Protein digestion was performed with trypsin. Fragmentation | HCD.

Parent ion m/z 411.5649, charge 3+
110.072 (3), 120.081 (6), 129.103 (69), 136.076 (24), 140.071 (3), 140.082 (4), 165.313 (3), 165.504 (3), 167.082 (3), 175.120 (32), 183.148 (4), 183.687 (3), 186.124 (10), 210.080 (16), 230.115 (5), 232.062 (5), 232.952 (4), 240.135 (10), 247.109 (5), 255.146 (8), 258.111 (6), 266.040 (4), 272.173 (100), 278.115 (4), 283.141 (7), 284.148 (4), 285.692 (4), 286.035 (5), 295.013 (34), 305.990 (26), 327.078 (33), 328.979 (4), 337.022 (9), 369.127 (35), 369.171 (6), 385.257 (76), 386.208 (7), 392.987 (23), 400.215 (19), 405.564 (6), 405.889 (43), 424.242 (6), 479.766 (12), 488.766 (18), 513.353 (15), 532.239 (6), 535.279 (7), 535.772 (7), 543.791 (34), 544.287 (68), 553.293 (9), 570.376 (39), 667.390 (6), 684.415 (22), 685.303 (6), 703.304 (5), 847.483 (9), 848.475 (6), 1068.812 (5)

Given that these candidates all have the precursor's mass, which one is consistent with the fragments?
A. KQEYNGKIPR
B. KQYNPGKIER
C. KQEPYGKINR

A, that is, KQEYNGKIPR. Matching b and y ions: 11 for A, 2 for B and 5 for C.

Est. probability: 0.99
Ions assigned: [(136.076, "Imm-Y"), (175.120, "y_1"), (186.124, "int(GK)"), (230.115, "int(QE-CO)"), (240.135, "b_2-NH3"), (255.146, "y_2-NH3"), (258.111, "int(QE)"), (272.173, "y_2"), (278.115, "int(YN)"), (285.692, "y_5 2+"), (385.257, "y_3"), (386.208, "b_3"), (405.564, "p-H2O 3+"), (405.889, "p-NH3 3+"), (424.242, "y_7 2+"), (479.766, "y_8-H2O 2+"), (488.766, "y_8 2+"), (513.353, "y_4"), (532.239, "b_4-NH3"), (543.791, "y_9-H2O 2+"), (544.287, "y_9-NH3 2+"), (570.376, "y_5"), (667.390, "y_6-NH3"), (684.415, "y_6"), (703.304, "b_6-NH3"), (847.483, "y_7")]